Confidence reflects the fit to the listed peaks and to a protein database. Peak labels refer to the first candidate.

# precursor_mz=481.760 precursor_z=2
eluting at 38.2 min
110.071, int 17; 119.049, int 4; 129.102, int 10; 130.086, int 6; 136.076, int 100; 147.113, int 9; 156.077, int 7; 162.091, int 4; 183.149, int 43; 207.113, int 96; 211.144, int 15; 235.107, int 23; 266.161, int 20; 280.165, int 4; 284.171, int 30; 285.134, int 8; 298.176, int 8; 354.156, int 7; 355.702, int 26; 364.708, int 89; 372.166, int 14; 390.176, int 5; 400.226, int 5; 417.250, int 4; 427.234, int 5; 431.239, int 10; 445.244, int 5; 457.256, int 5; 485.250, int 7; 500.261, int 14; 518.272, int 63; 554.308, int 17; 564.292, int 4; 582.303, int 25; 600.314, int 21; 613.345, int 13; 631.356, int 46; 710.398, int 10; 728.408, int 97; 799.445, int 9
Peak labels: 147.113 (y1); 284.171 (y2); 431.239 (y3); 518.272 (y4); 631.356 (y5); 728.408 (y6); 364.708 (y6++); 799.445 (y7); 400.226 (y7++); 235.107 (b2); 445.244 (b4); 129.102 (y1-H2O); 130.086 (y1-NH3); 266.161 (y2-H2O); 500.261 (y4-H2O); 613.345 (y5-H2O); 710.398 (y6-H2O); 355.702 (y6-H2O++); 427.234 (b4-H2O); 207.113 (a2); 417.250 (a4); 183.149 (int(PL-CO)); 211.144 (int(PL)); 280.165 (int(PLS-H2O)); 285.134 (int(FH)); 298.176 (int(PLS)); 354.156 (int(SFH-H2O)); 372.166 (int(SFH)); 485.250 (int(LSFH)); 582.303 (int(PLSFH)); 110.071 (immonium H); 136.076 (immonium Y)
Proposed sequence: YAPLSFHK, 0.99
Modified residues: none | Matched intensity: 93% | Taxon: Homo sapiens | Neutral mass: 961.505 Da | Residues the ladder does not order: none

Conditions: This sample is of Homo sapiens origin. The peptide ions were fragmented by HCD.